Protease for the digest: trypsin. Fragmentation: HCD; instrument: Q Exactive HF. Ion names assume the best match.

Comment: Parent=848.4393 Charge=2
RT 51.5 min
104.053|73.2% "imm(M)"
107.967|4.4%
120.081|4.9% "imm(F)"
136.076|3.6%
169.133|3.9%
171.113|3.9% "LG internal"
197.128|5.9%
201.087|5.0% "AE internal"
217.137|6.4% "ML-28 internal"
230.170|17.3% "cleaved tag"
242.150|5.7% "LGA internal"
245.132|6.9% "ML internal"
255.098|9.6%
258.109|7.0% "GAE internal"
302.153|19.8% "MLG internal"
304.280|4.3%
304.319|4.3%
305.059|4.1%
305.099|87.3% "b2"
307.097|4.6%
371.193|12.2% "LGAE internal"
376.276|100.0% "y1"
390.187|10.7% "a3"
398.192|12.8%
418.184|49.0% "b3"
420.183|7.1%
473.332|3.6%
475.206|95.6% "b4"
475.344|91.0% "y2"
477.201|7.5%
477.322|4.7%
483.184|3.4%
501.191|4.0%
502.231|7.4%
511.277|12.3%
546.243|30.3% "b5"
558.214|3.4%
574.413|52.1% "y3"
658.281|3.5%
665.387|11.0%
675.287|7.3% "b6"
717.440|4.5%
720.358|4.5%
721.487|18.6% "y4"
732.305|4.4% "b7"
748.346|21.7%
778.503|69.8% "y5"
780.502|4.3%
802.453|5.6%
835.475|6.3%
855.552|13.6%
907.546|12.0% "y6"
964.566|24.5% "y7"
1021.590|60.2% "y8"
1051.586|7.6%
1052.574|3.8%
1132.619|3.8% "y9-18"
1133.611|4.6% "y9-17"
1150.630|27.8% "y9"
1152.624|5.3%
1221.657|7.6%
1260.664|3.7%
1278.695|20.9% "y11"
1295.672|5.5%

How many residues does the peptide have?
14 amino acid residues.

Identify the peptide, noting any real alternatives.
1) (+42.01)-MMLGAEGGEGFVVK(+229.16) (almost certain)